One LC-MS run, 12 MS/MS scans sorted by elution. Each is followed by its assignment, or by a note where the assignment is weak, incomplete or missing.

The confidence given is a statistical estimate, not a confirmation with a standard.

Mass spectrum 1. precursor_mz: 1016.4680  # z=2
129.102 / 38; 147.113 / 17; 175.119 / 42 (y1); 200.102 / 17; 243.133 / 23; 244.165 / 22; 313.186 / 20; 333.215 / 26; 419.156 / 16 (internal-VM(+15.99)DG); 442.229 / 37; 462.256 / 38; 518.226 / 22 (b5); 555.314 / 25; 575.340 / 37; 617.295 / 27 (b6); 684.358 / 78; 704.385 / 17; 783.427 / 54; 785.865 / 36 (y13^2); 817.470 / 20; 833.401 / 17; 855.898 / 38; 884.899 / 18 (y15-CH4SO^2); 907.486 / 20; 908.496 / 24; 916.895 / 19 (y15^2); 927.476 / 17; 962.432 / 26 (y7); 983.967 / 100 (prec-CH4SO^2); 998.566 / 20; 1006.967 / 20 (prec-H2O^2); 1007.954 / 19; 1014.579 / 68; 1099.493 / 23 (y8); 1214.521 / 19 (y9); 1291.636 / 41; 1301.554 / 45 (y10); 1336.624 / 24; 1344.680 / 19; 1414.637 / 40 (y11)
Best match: VVM(+15.99)DGVISDHEC(+57.02)QELQR as its M+1 isotope
Confidence: near certain, 99%
Backbone bonds with an ion: 9 of 16

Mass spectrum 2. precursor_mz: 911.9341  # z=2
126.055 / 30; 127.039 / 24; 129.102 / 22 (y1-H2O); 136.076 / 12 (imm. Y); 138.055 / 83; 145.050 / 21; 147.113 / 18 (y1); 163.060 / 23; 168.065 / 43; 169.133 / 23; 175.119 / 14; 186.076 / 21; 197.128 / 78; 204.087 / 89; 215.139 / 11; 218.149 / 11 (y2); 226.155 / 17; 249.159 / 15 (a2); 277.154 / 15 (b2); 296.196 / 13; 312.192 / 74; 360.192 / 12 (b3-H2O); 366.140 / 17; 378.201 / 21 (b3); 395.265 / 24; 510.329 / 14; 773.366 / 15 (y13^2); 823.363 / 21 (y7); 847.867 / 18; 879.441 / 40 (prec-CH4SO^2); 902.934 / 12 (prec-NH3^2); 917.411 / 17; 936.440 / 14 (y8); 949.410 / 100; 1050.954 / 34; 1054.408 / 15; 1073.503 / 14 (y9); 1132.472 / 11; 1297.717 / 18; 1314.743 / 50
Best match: LYTLEEHLSNEM(+15.99)QAK as its M+1 isotope
Confidence: near certain, 99%
Backbone bonds with an ion: 7 of 14

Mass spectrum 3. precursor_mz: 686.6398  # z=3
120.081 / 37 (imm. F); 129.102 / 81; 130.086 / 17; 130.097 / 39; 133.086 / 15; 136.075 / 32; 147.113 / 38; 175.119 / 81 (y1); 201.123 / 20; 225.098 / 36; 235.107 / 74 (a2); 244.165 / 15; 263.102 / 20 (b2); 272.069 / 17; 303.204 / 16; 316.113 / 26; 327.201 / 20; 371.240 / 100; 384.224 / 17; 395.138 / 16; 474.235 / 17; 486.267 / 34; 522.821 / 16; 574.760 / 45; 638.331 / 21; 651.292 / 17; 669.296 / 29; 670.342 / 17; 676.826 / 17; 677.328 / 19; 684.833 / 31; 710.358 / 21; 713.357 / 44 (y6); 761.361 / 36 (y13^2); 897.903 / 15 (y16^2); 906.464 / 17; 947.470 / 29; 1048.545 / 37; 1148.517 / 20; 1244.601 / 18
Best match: DFGSEPQM(+15.99)ADHLPPQESR as its M+1 isotope
Confidence: toss-up, 60%

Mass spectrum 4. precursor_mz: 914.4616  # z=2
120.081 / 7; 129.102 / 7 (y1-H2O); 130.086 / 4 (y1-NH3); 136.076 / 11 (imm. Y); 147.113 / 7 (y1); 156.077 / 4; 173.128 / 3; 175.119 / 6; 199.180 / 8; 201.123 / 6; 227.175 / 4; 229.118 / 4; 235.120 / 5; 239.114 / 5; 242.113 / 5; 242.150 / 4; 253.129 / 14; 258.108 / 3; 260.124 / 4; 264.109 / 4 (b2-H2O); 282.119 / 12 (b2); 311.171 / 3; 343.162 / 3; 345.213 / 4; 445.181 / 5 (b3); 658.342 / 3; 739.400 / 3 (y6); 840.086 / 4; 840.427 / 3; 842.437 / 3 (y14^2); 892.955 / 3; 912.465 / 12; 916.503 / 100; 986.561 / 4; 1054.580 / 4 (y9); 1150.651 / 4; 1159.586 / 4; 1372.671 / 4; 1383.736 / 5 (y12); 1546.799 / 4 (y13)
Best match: (+43.01)-THYSELTTLTSQYIK
Confidence: toss-up, 40%

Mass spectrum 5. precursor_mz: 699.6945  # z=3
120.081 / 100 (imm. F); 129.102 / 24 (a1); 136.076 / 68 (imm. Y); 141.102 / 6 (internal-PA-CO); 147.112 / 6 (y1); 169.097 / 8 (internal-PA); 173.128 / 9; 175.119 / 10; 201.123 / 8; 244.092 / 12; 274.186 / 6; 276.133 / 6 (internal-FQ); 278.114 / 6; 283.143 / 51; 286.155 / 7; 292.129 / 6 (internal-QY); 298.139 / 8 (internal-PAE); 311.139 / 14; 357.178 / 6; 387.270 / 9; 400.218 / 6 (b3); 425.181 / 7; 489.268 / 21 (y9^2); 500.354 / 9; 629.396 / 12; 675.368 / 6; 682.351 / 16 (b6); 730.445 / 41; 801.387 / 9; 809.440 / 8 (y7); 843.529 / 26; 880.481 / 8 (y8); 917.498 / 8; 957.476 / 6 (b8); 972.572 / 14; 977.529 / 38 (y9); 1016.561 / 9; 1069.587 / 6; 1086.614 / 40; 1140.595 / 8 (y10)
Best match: (+43.01)-LKDPANFQYPAESVLAYK
Confidence: long shot, 35%

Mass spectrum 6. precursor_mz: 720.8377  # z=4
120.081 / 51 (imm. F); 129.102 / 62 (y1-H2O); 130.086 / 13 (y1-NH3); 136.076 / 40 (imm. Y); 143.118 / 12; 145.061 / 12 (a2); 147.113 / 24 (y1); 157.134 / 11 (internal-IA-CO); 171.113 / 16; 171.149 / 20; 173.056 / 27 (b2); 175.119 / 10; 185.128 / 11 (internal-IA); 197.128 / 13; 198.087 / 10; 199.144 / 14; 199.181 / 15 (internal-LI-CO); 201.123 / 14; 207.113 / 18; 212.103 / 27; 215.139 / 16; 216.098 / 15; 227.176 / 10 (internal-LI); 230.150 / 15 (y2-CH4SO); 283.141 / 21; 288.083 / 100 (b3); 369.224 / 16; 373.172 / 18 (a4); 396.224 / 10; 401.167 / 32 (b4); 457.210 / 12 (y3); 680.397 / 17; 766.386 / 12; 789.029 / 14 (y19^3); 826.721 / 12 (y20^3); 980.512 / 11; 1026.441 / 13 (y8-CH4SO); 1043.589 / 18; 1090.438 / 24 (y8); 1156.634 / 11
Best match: DGDLIATKEEFTAFLHPEEYDYM(+15.99)K as its M+2 isotope
Confidence: very likely, 90%
Backbone bonds with an ion: 7 of 23

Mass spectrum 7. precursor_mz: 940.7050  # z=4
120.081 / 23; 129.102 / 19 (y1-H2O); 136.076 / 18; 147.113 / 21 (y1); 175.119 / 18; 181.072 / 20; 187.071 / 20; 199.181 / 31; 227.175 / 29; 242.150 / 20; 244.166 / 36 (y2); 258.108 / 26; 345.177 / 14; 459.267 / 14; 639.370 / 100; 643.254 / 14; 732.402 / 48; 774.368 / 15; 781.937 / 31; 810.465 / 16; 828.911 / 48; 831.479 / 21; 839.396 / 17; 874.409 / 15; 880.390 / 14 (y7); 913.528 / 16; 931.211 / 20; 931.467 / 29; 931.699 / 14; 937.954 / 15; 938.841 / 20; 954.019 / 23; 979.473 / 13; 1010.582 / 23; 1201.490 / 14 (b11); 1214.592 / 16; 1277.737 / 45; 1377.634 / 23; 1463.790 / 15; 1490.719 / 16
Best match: EERGEAVDEGEIAENLPEQEILIQSVC(+57.02)ETM(+15.99)VPK as its M+2 isotope
Confidence: toss-up, 50%
Other candidates: EERGEAVDEGEIAEN(+0.98)LPEQEILIQSVC(+57.02)ETM(+15.99)VPK as its M+1 isotope [long shot, 5%]
The extra dalton could be deamidation or an isotope peak.

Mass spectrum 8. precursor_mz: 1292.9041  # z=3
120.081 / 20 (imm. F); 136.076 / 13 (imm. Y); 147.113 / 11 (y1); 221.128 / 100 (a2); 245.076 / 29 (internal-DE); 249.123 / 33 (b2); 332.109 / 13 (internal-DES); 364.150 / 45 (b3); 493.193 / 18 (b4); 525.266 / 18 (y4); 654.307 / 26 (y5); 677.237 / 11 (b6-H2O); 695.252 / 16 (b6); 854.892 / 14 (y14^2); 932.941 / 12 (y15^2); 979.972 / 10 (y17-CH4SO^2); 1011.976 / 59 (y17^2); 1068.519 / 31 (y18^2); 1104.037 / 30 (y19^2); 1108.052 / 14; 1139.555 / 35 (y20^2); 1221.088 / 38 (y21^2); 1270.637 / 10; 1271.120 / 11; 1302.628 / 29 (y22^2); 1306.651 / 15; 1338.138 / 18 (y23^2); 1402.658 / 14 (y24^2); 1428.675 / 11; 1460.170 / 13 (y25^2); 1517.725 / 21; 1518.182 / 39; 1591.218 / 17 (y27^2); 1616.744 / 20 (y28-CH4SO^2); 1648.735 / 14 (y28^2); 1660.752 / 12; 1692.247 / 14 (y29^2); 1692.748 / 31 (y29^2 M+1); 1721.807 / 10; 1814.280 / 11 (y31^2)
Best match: TFDESDFDDEAYYAALGTRPPINM(+15.99)EELDESYQK as its M+1 isotope
Confidence: near certain, 98%
Backbone bonds with an ion: 19 of 32

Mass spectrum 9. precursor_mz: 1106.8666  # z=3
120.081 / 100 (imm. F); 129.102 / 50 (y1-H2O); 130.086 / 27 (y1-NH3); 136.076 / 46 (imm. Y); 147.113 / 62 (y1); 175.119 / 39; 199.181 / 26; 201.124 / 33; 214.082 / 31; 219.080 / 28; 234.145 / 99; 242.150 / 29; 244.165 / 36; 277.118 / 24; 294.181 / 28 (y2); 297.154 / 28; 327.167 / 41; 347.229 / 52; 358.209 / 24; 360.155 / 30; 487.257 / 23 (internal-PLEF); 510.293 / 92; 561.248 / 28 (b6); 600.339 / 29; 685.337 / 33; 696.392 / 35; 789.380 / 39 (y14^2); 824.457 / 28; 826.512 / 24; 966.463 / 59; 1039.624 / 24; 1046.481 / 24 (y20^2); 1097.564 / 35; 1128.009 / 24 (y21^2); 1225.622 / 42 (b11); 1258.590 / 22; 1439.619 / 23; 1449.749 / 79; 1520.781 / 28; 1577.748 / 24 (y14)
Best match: SSTGDIIQFIYGGDGLDPAAM(+15.99)EGKDEPLEFK as its M+2 isotope
Confidence: toss-up, 60%

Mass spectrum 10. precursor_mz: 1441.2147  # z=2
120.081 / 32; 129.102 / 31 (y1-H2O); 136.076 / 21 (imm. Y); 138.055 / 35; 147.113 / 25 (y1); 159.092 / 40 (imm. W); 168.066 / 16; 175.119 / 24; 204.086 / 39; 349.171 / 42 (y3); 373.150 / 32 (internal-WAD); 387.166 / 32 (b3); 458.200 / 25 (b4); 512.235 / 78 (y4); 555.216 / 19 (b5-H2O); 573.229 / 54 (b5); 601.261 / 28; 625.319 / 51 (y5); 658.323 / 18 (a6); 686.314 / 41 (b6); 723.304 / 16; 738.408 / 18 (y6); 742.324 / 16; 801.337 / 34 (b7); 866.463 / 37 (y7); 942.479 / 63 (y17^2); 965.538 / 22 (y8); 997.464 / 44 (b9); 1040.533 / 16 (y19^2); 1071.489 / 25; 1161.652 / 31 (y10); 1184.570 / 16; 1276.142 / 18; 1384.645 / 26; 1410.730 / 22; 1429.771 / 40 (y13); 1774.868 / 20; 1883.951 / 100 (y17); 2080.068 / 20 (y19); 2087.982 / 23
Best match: AEWADIDPVPQNDGPNPVVQIIYSDK as its M+1 isotope
Confidence: near certain, 99%
Backbone bonds with an ion: 15 of 25

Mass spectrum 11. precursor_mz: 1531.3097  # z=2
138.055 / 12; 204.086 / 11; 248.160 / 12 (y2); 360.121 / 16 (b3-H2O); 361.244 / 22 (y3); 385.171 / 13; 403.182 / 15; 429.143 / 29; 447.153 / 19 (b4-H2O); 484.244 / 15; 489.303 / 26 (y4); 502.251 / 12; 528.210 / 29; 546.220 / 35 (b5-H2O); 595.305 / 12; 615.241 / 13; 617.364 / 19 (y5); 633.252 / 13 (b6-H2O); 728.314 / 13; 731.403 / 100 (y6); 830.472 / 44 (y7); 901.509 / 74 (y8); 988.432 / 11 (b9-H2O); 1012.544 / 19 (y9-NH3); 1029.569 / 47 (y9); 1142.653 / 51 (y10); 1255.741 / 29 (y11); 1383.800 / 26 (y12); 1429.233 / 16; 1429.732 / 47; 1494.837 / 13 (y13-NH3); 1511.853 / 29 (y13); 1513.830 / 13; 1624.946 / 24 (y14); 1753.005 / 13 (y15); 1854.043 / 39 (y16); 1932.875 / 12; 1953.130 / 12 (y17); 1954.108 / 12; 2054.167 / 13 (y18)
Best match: ETM(+15.99)SVSLNQTVTQLQQLLQAVNQQLTK as its M+2 isotope
Confidence: very likely, 95%
Backbone bonds with an ion: 17 of 26

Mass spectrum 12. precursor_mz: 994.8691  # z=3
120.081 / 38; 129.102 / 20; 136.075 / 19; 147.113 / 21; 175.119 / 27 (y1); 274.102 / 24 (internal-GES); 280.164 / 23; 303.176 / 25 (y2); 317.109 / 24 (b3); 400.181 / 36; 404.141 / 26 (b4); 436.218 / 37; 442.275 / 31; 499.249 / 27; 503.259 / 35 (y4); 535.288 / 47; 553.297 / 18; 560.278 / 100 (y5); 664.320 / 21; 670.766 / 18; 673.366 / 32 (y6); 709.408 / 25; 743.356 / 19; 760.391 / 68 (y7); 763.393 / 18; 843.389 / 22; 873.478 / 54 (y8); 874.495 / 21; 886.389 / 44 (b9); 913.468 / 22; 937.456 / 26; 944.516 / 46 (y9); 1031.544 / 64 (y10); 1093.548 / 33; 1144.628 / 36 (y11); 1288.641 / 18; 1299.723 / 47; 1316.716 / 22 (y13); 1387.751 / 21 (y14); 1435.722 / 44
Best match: (+43.01)-SGESPTANVLLSPLSVATALSALSLGAEQR
Confidence: likely, 80%

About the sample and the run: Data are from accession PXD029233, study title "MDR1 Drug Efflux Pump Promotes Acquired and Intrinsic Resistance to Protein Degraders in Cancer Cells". The origin of the sample is Homo sapiens. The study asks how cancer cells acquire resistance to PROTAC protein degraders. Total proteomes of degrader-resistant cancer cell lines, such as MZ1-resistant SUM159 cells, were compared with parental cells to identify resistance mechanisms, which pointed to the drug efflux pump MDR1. Experimental condition: strain: SUM159; material: cancer cells; resistance: MZ1-resistant; extract: total proteome. enzyme=trypsin. Precursors were fragmented using HCD.